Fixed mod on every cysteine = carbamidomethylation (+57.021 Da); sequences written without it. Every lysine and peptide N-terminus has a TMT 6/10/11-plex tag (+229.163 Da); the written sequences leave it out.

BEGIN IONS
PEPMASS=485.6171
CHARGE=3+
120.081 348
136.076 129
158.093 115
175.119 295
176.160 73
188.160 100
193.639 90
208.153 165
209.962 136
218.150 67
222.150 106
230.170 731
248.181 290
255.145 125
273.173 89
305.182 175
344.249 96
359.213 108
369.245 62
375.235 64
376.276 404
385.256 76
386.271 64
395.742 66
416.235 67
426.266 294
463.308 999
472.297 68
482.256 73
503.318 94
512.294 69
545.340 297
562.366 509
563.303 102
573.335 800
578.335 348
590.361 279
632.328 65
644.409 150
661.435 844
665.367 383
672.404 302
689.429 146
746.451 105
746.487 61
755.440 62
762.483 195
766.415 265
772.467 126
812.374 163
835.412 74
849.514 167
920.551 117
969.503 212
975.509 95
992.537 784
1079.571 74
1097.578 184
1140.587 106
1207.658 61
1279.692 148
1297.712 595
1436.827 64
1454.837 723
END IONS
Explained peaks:
mz,ion
376.276,y1
463.308,y2
578.335,y3
665.367,y4
766.415,y5
386.271,b1
193.639,b1^2
222.150,b2^2
590.361,b3
689.429,b4
395.742,b5^2
992.537,b7
1079.571,b8
426.266,b2-17
573.335,b3-17
672.404,b4-17
772.467,b5-18
975.509,b7-17
562.366,a3
661.435,a4
1454.837,precursor
120.081,immonium F
230.170,tag ion
Top candidate: RGFVTSDSK
Probability correct: 99%
Alternatives: none found
Modified residues: only the fixed ones | Molecular formula: C58[13C]8H109N15[15N]2O19 | Theoretical neutral mass: 1453.8295 Da | Precursor mass error: -0.0 ppm | Bond coverage: 8 of 8 | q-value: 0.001 | Order taken from the database: none

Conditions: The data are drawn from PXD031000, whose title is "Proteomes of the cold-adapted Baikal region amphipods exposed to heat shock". The sample: organism: Eulimnogammarus verrucosus; material: whole body; mixed conditions: heat shock (24.6 °C, 24 h), control 6 °C before and after exposition, pooled reference. Protease used: trypsin. Instrument: Q Exactive. Processing: isotope clusters collapsed and converted to charge 1; other peaks left as measured.